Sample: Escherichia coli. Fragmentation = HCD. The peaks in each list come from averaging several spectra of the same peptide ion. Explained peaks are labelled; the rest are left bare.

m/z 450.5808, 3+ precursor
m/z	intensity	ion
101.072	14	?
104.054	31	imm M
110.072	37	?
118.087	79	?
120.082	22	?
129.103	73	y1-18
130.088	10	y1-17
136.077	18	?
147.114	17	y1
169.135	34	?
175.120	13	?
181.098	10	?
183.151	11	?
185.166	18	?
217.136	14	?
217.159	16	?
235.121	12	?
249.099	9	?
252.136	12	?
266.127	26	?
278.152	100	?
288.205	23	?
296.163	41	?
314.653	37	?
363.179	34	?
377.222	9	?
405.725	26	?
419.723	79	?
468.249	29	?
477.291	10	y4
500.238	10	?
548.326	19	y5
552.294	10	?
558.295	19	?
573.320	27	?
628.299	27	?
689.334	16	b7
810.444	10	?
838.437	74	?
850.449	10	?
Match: MGDKVSAIAAMKK (fairly confident, 90%)
Modifications: none | Formula: C57H104N16O17S2 | Explained intensity: 16% | Cleavages seen: 4 of 12 | Protein: Biotin carboxylase (accC, P24182) | Residues: 113-125 | Protein's organism: Escherichia coli | Order not fixed by the main ion series: M1-A7, A10-K12